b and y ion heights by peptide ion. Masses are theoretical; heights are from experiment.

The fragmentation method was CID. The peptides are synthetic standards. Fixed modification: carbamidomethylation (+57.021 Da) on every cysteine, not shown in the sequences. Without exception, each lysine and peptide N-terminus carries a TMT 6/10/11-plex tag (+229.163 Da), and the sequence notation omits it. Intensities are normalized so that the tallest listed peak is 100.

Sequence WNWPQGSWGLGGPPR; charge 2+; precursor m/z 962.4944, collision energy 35
369.224 2 y(3)
416.250 11 b(1)
426.246 2 y(4)
483.267 4 y(5)
530.292 31 b(2)
596.352 2 y(6)
604.812 1 y(12)++
653.373 6 y(7)
716.372 31 b(3)
839.452 7 y(8)
926.484 5 y(9)
941.483 7 b(5)
983.506 11 y(10)
998.505 3 b(6)
1085.537 5 b(7)
1111.564 5 y(11)
1208.617 100 y(12)
1271.616 3 b(8)
1328.637 4 b(9)
1394.696 17 y(13)
1441.721 5 b(10)
1498.743 2 b(11)
1508.739 21 y(14)
1555.764 6 b(12)
1749.870 2 b(14)

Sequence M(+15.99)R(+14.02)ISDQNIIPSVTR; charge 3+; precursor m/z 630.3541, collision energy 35
431.736 5 b(5)++
552.787 1 b(7)++
559.320 5 y(5)
609.329 100 b(8)++
615.328 2 y(11)++
665.871 3 b(9)++
672.404 2 y(6)
1027.589 3 y(9)

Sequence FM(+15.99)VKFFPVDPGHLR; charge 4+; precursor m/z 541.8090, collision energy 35
213.135 4 y(3)++
288.203 3 y(2)
290.172 76 y(5)++
347.685 5 y(6)++
377.239 6 b(1)
425.262 11 y(3)
445.746 11 y(8)++
482.283 10 y(4)
490.804 23 b(4)++
519.280 2 y(9)++
524.274 2 b(2)
564.338 35 b(5)++
579.336 23 y(5)
626.344 1 b(12)+++
637.872 57 b(6)++
694.363 10 y(6)
735.933 10 b(8)++
793.432 100 y(7)
890.484 7 y(8)

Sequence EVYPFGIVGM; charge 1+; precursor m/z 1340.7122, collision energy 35
458.281 16 b(2)
621.345 58 b(3)
718.397 5 b(4)
720.375 19 y(7)
865.466 22 b(5)
883.438 15 y(8)
922.487 43 b(6)
982.507 2 y(9)
1035.571 94 b(7)
1134.640 100 b(8)
1191.661 34 b(9)

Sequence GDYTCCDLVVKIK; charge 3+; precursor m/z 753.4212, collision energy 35
287.192 2 b(1)
376.276 25 y(1)
402.219 24 b(2)
423.812 11 y(3)++
473.347 14 y(4)++
489.360 22 y(2)
522.881 7 y(5)++
565.282 8 b(3)
579.423 100 y(6)++
636.936 4 y(7)++
666.330 11 b(4)
716.952 4 y(8)++
796.967 7 y(9)++
826.360 9 b(5)
846.618 24 y(3)
847.491 21 y(10)++
885.452 43 b(11)++
929.023 36 y(11)++
941.994 21 b(12)++
945.686 28 y(4)
986.391 3 b(6)
1044.755 14 y(5)
1101.418 43 b(7)
1157.839 3 y(6)
1214.502 7 b(8)
1272.865 1 y(7)
1313.570 6 b(9)
1412.639 3 b(10)

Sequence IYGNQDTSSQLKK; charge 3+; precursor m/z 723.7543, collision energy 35
343.254 21 b(1)
367.270 5 y(2)++
376.276 22 y(1)
423.812 5 y(3)++
487.842 6 y(4)++
506.318 13 b(2)
531.358 19 y(5)++
563.339 10 b(3)
574.874 11 y(6)++
625.398 100 y(7)++
677.382 10 b(4)
682.911 10 y(8)++
733.534 16 y(2)
746.940 5 y(9)++
803.962 9 y(10)++
805.441 7 b(5)
832.473 43 y(11)++
846.618 13 y(3)
897.494 40 b(12)++
914.004 75 y(12)++
920.468 64 b(6)
974.676 6 y(4)
1021.515 8 b(7)
1061.708 5 y(5)
1108.547 5 b(8)
1148.740 4 y(6)
1195.579 3 b(9)
1249.788 4 y(7)
1323.638 4 b(10)
1364.815 1 y(8)
1436.722 1 b(11)

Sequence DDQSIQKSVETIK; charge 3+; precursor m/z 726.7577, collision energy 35
345.197 23 b(1)
376.276 39 y(1)
460.224 77 b(2)
489.360 16 y(2)
588.283 12 b(3)
590.407 41 y(3)
631.908 30 y(7)++
637.361 53 b(7)++
675.315 21 b(4)
680.877 48 b(8)++
695.937 67 y(8)++
719.450 34 y(4)
730.411 4 b(9)++
752.479 13 y(9)++
788.399 12 b(5)
794.933 75 b(10)++
795.995 27 y(10)++
818.518 16 y(5)
845.457 18 b(11)++
860.024 100 y(11)++
901.999 16 b(12)++
905.551 29 y(6)
916.457 16 b(6)
917.538 53 y(12)++
1262.808 2 y(7)
1273.715 2 b(7)
1360.747 1 b(8)
1459.816 2 b(9)
1689.906 1 b(11)

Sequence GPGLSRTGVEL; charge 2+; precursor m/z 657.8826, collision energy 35
287.192 17 b(1)
399.245 17 b(6)++
441.266 10 b(3)
449.769 3 b(7)++
478.280 7 b(8)++
514.790 7 y(10)++
527.814 17 b(9)++
554.350 20 b(4)
592.335 100 b(10)++
641.382 10 b(5)
761.415 10 y(7)
931.521 3 y(9)
1028.573 37 y(10)
1054.621 3 b(9)

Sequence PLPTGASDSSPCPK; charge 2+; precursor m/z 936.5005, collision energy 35
327.223 1 b(1)
376.276 4 y(1)
440.307 36 b(2)
473.328 45 y(2)
537.360 2 b(3)
633.359 3 y(3)
638.407 6 b(4)
695.429 6 b(5)
716.851 2 y(12)++
730.412 50 y(4)
766.466 12 b(6)
817.444 10 y(5)
853.498 5 b(7)
904.476 100 y(6)
968.525 77 b(8)
1019.503 7 y(7)
1055.557 9 b(9)
1106.535 15 y(8)
1142.589 28 b(10)
1177.572 5 y(9)
1234.594 11 y(10)
1239.642 1 b(11)
1335.641 3 y(11)
1399.672 21 b(12)
1432.694 76 y(12)
1545.778 5 y(13)

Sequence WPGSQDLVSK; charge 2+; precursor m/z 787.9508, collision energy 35
376.276 6 y(1)
416.250 44 b(1)
463.308 21 y(2)
562.376 11 y(3)
570.324 3 b(3)
580.330 17 y(9)++
657.356 3 b(4)
675.460 35 y(4)
790.487 1 y(5)
900.441 24 b(6)
918.546 2 y(6)
1005.578 4 y(7)
1013.525 5 b(7)
1062.599 4 y(8)
1112.594 8 b(8)
1159.652 100 y(9)
1199.626 2 b(9)

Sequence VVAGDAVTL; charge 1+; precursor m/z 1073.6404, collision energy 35
329.239 6 b(1)
428.307 12 b(2)
499.344 10 b(3)
556.366 5 b(4)
671.393 76 b(5)
742.430 56 b(6)
745.409 2 y(8)
841.498 100 b(7)
942.546 38 b(8)